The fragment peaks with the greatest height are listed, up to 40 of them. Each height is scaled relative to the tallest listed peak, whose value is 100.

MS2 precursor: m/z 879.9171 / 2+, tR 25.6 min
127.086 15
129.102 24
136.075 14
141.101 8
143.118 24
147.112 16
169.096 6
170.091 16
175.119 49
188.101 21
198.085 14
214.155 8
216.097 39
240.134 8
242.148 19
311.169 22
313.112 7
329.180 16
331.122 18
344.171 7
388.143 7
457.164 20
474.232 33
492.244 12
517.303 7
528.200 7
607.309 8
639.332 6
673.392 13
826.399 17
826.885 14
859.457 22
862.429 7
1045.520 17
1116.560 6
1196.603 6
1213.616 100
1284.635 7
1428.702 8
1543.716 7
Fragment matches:
y1 +R	175.119
y4 +TLQ	517.303
y6 +GV	673.392
y8 +GE	859.457
y10 +GE	1045.520
y11 +A	1116.560
y12 +P	1213.616
y12^2	607.309
y13 +A	1284.635
y15 +GS	1428.702
y16 +D	1543.716
b2 +(cam)-SA	216.097
b3 +D	331.122
b4 +G	388.143
y12-NH3	1196.603
b2-H2O	198.085
b3-H2O	313.112
b5-H2O	457.164
b6-H2O	528.200
a2	188.101
int(AP-CO)	141.101
int(AP)	169.096
int(LQ-CO)	214.155
int(APA)	240.134
int(LQ)	242.148
Putative IDs:
1. (cam)-SADGSAPAGEGEGVTLQR (prob. 0.65)

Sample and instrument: The material is from Homo sapiens. Recorded for this sample: strain: RT-112; material: cultured cells; genotype: HDAC5 overexpression (lentiviral); health: urothelial carcinoma; medium: DMEM GlutaMAX with 10% fetal calf serum. Proteins were digested with trypsin. Tandem mass spectra were obtained on Q Exactive by means of HCD fragmentation.